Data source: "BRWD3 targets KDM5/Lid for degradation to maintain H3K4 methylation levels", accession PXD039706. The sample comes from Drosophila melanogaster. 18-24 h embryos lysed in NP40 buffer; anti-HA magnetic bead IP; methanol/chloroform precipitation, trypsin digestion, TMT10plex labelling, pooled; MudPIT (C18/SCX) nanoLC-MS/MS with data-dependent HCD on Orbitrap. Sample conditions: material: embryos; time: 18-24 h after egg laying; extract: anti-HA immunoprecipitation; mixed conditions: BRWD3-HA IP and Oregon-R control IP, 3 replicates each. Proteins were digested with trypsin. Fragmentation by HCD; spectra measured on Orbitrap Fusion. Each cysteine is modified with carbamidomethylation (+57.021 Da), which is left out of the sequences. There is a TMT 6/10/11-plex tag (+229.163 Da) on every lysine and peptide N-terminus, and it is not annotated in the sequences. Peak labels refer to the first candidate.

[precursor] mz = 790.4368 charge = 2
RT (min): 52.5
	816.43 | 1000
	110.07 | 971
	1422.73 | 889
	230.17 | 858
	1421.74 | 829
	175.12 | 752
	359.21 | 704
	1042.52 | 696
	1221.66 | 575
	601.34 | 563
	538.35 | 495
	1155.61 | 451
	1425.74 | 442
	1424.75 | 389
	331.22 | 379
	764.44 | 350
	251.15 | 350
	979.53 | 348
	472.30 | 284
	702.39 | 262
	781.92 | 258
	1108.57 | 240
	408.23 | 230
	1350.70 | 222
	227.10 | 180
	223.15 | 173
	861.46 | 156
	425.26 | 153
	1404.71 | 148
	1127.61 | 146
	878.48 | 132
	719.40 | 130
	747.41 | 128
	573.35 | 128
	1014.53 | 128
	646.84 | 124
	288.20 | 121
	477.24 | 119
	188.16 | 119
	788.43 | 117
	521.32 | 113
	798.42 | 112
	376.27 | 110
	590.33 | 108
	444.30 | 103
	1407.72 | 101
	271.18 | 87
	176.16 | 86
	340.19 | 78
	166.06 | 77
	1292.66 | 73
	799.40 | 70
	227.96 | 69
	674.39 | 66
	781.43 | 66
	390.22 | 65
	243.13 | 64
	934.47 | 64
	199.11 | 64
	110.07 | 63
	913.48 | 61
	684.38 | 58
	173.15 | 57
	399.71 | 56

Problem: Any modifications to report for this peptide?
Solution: The answer is no.

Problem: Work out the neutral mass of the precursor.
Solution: With 1.00728 as the proton mass, (m/z − 1.00728) × 2 = 1578.859 Da.

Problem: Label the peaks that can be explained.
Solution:
y1: 175.12
y2: 288.20
y3: 425.26
y4: 538.35
y6: 764.44
y7: 878.48
y8: 979.53
y9: 1108.57
y10: 1221.66
b1: 359.21
b2: 472.30
b3: 601.34
b4: 702.39
b5: 816.43
b6: 913.48
b7: 1042.52
b8: 1155.61
b9: 1292.66
b9^2: 646.84
y2-17: 271.18
y3-17: 408.23
y4-17: 521.32
y6-17: 747.41
y7-17: 861.46
b4-18: 684.38
b5-18: 798.42
b5-17: 799.40
a1: 331.22
a2: 444.30
a3: 573.35
a4: 674.39
a5: 788.43
a7: 1014.53
a8: 1127.61
prec-18^2: 781.43
prec-17^2: 781.92
int(PE-28): 199.11
int(LH-28): 223.15
int(PE): 227.10
int(LE): 243.13
int(LH): 251.15
int(PEL): 340.19
int(PELH): 477.24
int(PELHI): 590.33
immonium H: 110.07
tag ion: 230.17

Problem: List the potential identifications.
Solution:
  ELETNPELHIR, 0.99

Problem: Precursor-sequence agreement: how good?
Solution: The calculated value is m/z 790.4357, and the resulting error is +1.4 ppm.

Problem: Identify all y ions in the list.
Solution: y1, y2, y3, y4, y6, y7, y8, y9 and y10.

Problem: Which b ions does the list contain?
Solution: b1, b2, b3, b4, b5, b6, b7, b8 and b9.